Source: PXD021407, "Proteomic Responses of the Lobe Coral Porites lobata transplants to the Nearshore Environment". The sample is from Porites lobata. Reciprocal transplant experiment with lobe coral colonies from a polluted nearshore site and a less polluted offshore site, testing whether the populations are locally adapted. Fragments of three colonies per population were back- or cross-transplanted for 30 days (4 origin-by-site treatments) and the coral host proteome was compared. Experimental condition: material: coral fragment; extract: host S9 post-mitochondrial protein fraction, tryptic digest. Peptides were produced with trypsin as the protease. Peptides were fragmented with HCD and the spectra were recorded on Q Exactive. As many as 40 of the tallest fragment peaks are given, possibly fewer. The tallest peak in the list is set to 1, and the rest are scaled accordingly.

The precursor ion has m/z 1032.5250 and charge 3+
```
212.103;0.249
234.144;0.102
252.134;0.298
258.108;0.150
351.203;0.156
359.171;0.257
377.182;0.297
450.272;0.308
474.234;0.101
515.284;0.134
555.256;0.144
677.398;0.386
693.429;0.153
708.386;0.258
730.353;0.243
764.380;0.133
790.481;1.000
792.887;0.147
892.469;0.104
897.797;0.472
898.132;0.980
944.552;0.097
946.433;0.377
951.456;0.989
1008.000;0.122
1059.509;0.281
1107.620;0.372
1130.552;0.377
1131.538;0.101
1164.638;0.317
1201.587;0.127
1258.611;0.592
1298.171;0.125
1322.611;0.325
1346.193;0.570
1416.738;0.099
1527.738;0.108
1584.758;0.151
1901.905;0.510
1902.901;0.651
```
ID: EAGFPPGVVNIIPGYGPTAGAAISEHMDISK 90%
Elemental formula: C139H215N35O43S
Theoretical neutral mass: 3094.5434 Da
Protein: Aldehyde dehydrogenase domain-containing protein (PLOB_00020019, A0ABN8RKQ5)
Organism: Porites lobata
Neutral mass: 3094.553 Da
Order not shown by the fragments: E1-G3, P5-I11, P13-Y15, P17-A19, S24-E25, H26-I29, S30-K31
Fragment annotation: 234.144 is y2 | 252.134 is int(PPG) | 258.108 is b3 | 351.203 is int(PPGV) | 450.272 is int(PPGVV) | 730.353 is y6 | 764.380 is y15 2+ | 792.887 is y16 2+ | 946.433 is y8 | 951.456 is y19 2+ | 1008.000 is y20 2+ | 1059.509 is y9 | 1130.552 is y10 | 1201.587 is y11 | 1258.611 is y12 | 1346.193 is y27 2+ | 1527.738 is y15 | 1584.758 is y16 | 1901.905 is y19 | 1902.901 is y19 13C